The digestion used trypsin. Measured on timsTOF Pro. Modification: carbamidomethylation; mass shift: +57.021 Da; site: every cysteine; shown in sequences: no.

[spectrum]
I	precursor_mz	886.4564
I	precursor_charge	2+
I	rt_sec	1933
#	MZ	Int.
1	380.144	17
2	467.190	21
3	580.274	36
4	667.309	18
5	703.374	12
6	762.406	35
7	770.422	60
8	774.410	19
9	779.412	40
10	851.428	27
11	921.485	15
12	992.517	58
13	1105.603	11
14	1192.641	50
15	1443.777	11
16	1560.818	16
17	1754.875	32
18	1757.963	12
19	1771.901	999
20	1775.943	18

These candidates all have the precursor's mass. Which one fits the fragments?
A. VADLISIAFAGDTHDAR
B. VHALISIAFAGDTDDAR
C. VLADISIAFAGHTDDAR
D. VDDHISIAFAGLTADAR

Which one? D, VDDHISIAFAGLTADAR. Matched b and y ions: 0 for A, 0 for B, 0 for C and 11 for D.

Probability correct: 0.99
Labelled peaks:
m/z 1771.901: p
m/z 992.517: y10
m/z 1192.641: y12
m/z 779.412: y15^2
m/z 580.274: b5
m/z 851.428: b8
m/z 467.190: b4
m/z 774.410: y8
m/z 667.309: b6
m/z 921.485: y9
m/z 703.374: y7
m/z 1105.603: y11